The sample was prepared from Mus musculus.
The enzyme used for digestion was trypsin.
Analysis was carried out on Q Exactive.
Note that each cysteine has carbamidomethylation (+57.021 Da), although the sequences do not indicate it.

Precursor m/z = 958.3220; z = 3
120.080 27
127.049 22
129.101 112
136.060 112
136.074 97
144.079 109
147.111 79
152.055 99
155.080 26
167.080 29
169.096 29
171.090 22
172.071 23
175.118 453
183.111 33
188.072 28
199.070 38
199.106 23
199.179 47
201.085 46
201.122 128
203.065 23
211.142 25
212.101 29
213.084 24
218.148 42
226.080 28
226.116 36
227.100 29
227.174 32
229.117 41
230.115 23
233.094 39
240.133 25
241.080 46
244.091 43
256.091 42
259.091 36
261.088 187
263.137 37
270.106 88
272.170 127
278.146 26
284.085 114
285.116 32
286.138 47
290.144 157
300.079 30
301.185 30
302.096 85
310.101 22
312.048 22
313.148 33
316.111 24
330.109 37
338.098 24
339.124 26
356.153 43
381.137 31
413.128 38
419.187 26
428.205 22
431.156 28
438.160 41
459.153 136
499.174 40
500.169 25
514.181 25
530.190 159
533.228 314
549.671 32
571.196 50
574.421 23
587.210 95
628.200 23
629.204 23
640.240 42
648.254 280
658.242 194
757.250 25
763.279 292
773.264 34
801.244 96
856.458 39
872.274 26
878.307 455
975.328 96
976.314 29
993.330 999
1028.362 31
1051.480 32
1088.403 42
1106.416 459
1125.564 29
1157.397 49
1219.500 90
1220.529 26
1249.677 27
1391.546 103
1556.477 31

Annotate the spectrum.
y1 = 175.118, y2 = 290.144, y3 = 419.187, y4 = 533.228, y5 = 648.254, y6 = 763.279, y7 = 878.307, y8 = 993.330, y9 = 1106.416, y10 = 1219.500, y12 = 1391.546, b2 = 261.088, y8-H2O = 975.328, y8-NH3 = 976.314, y9-H2O = 1088.403, b3-H3PO4 = 330.109, b4-H3PO4 = 459.153, b5-H3PO4 = 530.190, b6-H3PO4 = 587.210, b7-H3PO4 = 658.242, a2 = 233.094, int(LL-CO) = 199.179, int(EA) = 201.085, int(DL-CO) = 201.122, int(NE-H2O) = 226.080, int(LL) = 227.174, int(DL) = 229.117, int(EE-H2O) = 241.080, int(NE) = 244.091, int(EE) = 259.091, int(GDL) = 286.138, int(ADD) = 302.096, int(EEG) = 316.111

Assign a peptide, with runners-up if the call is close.
1. MES[Phospho]EAGADDS[Phospho]AEEGDLLDDDDNEDR (prob. 99%)

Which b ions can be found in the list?
b2.

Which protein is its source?
Heterogeneous nuclear ribonucleoproteins C1/C2 (Hnrnpc, Q9Z204), residues 259 to 283.

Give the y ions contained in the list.
y1, y2, y3, y4, y5, y6, y7, y8, y9, y10 and y12.

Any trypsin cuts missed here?
None present.